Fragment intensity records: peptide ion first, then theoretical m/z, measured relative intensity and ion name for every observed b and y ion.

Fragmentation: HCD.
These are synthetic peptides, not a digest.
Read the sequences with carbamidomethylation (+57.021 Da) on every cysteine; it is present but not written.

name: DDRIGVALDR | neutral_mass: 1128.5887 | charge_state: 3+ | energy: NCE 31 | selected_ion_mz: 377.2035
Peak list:
(175.119 660) = y1
(202.119 40) = y3^2
(231.061 20) = b2
(237.637 40) = y4^2
(279.138 20) = b5^2
(290.146 420) = y2
(387.162 270) = b3
(403.230 670) = y3
(450.275 70) = y8^2
(474.267 1000) = y4
(500.246 60) = b4
(507.788 60) = y9^2
(557.268 840) = b5
(573.336 70) = y5
(630.357 80) = y6
(656.336 290) = b6
(727.373 60) = b7
(743.441 10) = y7
$$$$

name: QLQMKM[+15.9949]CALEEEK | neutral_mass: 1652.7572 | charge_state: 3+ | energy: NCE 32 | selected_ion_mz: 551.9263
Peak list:
(147.113 500) = y1
(203.103 20) = y3^2
(242.150 290) = b2
(276.155 600) = y2
(324.166 60) = y5^2
(370.208 80) = b3
(388.693 130) = b6^2
(405.198 310) = y3
(439.700 30) = y7^2
(504.227 20) = b8^2
(513.218 70) = y8^2
(534.241 630) = y4
(577.265 460) = y9^2
(642.785 450) = y10^2
(647.325 1000) = y5
(706.815 140) = y11^2
(718.362 520) = y6
(754.333 30) = b12^2
(763.357 90) = y12^2
(776.379 20) = b6
(878.392 360) = y7
(1025.428 180) = y8
(1153.523 60) = y9
(1284.563 10) = y10
$$$$

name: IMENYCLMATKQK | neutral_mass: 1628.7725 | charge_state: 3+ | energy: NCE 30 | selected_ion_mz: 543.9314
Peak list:
(147.113 350) = y1
(245.132 230) = b2
(275.171 120) = y2
(353.699 90) = y6^2
(403.266 170) = y3
(490.257 40) = y8^2
(504.314 280) = y4
(571.788 230) = y9^2
(575.351 450) = y5
(628.810 400) = y10^2
(693.331 1000) = y11^2
(706.392 530) = y6
(758.852 990) = y12^2
(811.311 40) = b6
(819.476 360) = y7
(979.506 440) = y8
(1142.570 190) = y9
(1256.613 50) = y10
$$$$

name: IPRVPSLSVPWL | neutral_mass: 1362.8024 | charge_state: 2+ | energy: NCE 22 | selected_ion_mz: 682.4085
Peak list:
(318.181 20) = y2
(415.234 1000) = y3
(475.295 30) = b9^2
(514.302 20) = y4
(523.821 90) = b10^2
(616.861 80) = b11^2
(625.866 20) = y11^2
(763.482 20) = b7
(850.515 20) = b8
(949.583 820) = b9
$$$$

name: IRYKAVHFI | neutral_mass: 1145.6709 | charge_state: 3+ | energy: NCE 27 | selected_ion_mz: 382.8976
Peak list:
(132.102 110) = y1
(270.192 70) = b2
(279.170 80) = y2
(281.179 20) = b4^2
(316.698 30) = b5^2
(416.229 50) = y3
(433.256 40) = b3
(434.761 1000) = b7^2
(508.295 150) = b8^2
(515.298 30) = y4
(517.301 240) = y8^2
(561.351 50) = b4
(586.335 50) = y5
(632.388 30) = b5
(731.456 60) = b6
$$$$

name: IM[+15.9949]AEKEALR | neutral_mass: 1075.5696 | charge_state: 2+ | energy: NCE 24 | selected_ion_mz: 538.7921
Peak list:
(261.127 286) = b2
(482.250 571) = y8^2
(616.378 286) = y5
(816.457 1000) = y7
$$$$

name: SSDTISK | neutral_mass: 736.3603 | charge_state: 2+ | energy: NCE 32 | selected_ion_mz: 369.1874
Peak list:
(147.113 230) = y1
(175.071 320) = b2
(234.145 1000) = y2
(290.098 30) = b3
(347.229 220) = y3
(391.146 40) = b4
(448.277 330) = y4
(504.230 20) = b5
(563.304 470) = y5
(650.336 320) = y6
$$$$

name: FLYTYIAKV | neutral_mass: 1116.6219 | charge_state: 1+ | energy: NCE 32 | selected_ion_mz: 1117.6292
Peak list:
(246.181 381) = y2
(261.160 857) = b2
(317.218 381) = y3
(424.223 635) = b3
(430.302 286) = y4
(525.271 1000) = b4
(593.366 270) = y5
(688.334 556) = b5
(694.413 206) = y6
(801.418 222) = b6
(857.477 127) = y7
(872.455 95) = b7
$$$$

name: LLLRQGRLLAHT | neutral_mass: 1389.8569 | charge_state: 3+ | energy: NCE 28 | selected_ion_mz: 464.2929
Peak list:
(120.066 140) = y1
(227.175 30) = b2
(257.124 30) = y2
(419.275 40) = b7^2
(532.359 40) = b9^2
(567.877 1000) = b10^2
(582.852 30) = y10^2
(636.407 430) = b11^2
(639.394 30) = y11^2
$$$$

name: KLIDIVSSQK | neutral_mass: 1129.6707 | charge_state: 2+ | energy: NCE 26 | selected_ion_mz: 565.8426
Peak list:
(147.113 214) = y1
(242.186 214) = b2
(275.171 36) = y2
(355.270 179) = b3
(362.203 71) = y3
(449.235 250) = y4
(470.297 143) = b4
(548.304 250) = y5
(583.381 143) = b5
(661.388 214) = y6
(682.450 179) = b6
(769.482 71) = b7
(776.415 500) = y7
(856.514 36) = b8
(889.499 1000) = y8
(984.572 179) = b9
(1002.583 679) = y9
$$$$

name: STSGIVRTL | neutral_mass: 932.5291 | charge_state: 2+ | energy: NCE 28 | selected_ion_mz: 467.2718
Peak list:
(132.102 20) = y1
(189.087 300) = b2
(233.150 20) = y2
(301.205 30) = y5^2
(333.140 40) = b4
(373.232 20) = y7^2
(389.251 120) = y3
(423.756 10) = y8^2
(446.225 10) = b5
(488.319 480) = y4
(601.403 130) = y5
(658.425 400) = y6
(701.394 20) = b7
(745.457 1000) = y7
(846.504 10) = y8
$$$$